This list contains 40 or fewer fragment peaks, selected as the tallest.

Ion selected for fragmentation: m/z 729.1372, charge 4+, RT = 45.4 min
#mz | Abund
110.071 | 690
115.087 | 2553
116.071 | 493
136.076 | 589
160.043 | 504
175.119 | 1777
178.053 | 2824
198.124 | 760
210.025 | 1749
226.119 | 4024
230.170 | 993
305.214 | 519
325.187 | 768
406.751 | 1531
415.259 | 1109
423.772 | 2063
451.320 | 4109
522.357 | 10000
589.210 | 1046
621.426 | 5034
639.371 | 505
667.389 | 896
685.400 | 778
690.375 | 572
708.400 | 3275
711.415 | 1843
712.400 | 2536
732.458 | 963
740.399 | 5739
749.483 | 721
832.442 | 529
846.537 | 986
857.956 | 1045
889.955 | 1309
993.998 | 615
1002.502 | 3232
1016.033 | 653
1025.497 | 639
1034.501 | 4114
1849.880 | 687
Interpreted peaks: 451.320 (y1), 522.357 (y2), 621.426 (y3), 749.483 (y4), 846.537 (y5), 423.772 (y5++), 639.371 (b9++), 740.399 (b11++), 832.442 (b13++), 889.955 (b14++), 1034.501 (b17++), 732.458 (y4-NH3), 415.259 (y5-NH3++), 1025.497 (b17-H2O++), 198.124 (internal PQ-CO), 226.119 (internal PQ), 325.187 (internal PQV), 589.210 (internal PSDSSD), 708.400 (internal K[TMTpro]M[Oxidation]GA), 305.214 (cleaved tag)
First choice: VRSLNK[TMTpro]M[Oxidation]GASDPSDSSDPQVAK[TMTpro]
Probability: 0.90
Modified residues: a TMTpro tag on K6, oxidation on M7 and a TMTpro tag on K22 | Chemical formula: C109[13C]14H207N31[15N]4O43S | Monoisotopic mass: 2912.5159 Da | Share of listed intensity explained: 64% | Cleavages seen: 9 of 21 | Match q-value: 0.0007 | Taxon: Mus musculus

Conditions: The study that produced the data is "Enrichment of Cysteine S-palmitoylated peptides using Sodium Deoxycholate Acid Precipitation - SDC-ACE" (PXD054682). The study's record names Acyrthosiphon pisum and Mus musculus. Recorded for this sample: material: tissue membrane protein fraction (pooled TMT mix of six tissues); tmt channels: kidney, heart, brain, liver, brown adipose tissue, white adipose tissue (2 replicates each), tissue mixture; extract: SDC-ACE enriched de-palmitoylated peptides; method: TMTpro labelling, high pH RP fractionation, Orbitrap Exploris 480, HCD; fraction: high pH fraction 04. The protein sample was treated with trypsin for digestion. MS2 fragmentation method: HCD.